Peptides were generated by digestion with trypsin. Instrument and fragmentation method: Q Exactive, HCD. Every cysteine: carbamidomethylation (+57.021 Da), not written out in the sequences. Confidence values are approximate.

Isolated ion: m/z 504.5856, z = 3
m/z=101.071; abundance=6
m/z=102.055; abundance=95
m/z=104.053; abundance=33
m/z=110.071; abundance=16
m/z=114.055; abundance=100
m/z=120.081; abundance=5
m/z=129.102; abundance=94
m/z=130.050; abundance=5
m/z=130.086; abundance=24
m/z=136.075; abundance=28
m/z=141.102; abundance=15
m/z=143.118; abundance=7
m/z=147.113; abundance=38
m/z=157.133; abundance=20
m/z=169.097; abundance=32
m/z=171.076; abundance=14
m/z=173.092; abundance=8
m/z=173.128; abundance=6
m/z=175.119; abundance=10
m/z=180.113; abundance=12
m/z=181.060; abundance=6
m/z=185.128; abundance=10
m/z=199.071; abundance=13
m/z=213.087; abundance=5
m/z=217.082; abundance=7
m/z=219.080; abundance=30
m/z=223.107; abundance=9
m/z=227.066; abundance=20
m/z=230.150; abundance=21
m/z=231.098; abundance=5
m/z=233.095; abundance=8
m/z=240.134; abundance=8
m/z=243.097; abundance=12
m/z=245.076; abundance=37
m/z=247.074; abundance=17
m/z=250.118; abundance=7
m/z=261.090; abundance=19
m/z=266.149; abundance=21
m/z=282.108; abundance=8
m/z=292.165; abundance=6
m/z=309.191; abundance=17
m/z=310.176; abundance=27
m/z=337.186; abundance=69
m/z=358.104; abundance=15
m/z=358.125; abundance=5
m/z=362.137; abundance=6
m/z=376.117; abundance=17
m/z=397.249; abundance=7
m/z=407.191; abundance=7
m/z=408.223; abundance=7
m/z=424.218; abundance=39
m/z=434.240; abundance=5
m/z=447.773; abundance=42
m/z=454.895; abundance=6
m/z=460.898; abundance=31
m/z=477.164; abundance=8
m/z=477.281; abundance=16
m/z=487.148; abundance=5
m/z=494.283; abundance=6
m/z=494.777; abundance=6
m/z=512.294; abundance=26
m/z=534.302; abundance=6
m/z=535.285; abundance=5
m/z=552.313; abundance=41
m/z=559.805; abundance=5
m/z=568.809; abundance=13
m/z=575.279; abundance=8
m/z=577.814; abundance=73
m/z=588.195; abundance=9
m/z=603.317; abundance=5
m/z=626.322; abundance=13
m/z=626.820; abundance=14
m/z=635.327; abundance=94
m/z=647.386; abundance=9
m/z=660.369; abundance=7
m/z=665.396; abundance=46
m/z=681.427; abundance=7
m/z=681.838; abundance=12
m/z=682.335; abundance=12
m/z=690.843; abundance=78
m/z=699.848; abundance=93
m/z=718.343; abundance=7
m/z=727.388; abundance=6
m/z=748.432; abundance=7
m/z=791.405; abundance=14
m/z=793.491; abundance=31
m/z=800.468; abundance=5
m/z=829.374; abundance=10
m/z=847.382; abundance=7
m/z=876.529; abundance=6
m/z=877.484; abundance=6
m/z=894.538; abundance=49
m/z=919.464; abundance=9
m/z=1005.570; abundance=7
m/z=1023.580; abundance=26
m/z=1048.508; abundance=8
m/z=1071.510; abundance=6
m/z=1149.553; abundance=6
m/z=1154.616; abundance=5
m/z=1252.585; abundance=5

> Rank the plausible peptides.
(+42.01)-AEDMETKIKNYK
Reliability: 0.99

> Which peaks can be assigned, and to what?
y1 147.113
y2 310.176
y3 424.218
y4 552.313
y5 665.396
y6 793.491
y6 2+ 397.249
y7 894.538
y7 2+ 447.773
y8 1023.580
y8 2+ 512.294
y9 1154.616
y9 2+ 577.814
y10 2+ 635.327
y11 2+ 699.848
b1 114.055
b2 243.097
b3 358.125
y1-H2O 129.102
y1-NH3 130.086
y2-H2O 292.165
y3-NH3 407.191
y4-H2O 534.302
y4-NH3 535.285
y7-H2O 876.529
y8-H2O 1005.570
y9-H2O 2+ 568.809
y10-H2O 2+ 626.322
y10-NH3 2+ 626.820
y11-H2O 2+ 690.843
b9-NH3 1071.510
int(ET-H2O) 213.087
int(ED-CO) 217.082
int(DM-CO) 219.080
int(ED-H2O) 227.066
int(TK) 230.150
int(ET) 231.098
int(ME-CO) 233.095
int(ED) 245.076
int(DM) 247.074
int(ME) 261.090
int(EDM-H2O) 358.104
int(MET) 362.137
int(EDM) 376.117
int(DMET) 477.164
E immonium 102.055
M immonium 104.053
Y immonium 136.075

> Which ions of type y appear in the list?
y1, y2, y3, y4, y5, y6, y7, y8, y9, y10 and y11.

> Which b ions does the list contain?
b1, b2 and b3.